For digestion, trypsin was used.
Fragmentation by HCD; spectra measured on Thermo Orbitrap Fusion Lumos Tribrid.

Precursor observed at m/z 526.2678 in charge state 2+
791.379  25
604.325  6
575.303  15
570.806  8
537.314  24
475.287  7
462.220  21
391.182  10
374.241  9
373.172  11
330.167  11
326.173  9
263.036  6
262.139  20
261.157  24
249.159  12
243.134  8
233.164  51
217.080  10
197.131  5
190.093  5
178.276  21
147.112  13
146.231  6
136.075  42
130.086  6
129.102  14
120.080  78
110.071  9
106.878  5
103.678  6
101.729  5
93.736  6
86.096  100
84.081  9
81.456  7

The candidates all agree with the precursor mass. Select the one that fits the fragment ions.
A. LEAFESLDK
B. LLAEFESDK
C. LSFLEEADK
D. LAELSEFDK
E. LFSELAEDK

E, peptide LFSELAEDK.

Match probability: 99%
Fragment ions: 84.081 imm. K-NH3, 86.096 imm. L/I, 120.080 imm. F, 129.102 y1-H2O+, 130.086 y1-NH3+, 147.112 y1+, 217.080 internal-SE, 233.164 a2+, 243.134 internal-EL, 261.157 b2+, 262.139 y2+, 330.167 internal-SEL, 373.172 y3-H2O+, 391.182 y3+, 462.220 y4+, 575.303 y5+, 791.379 y7+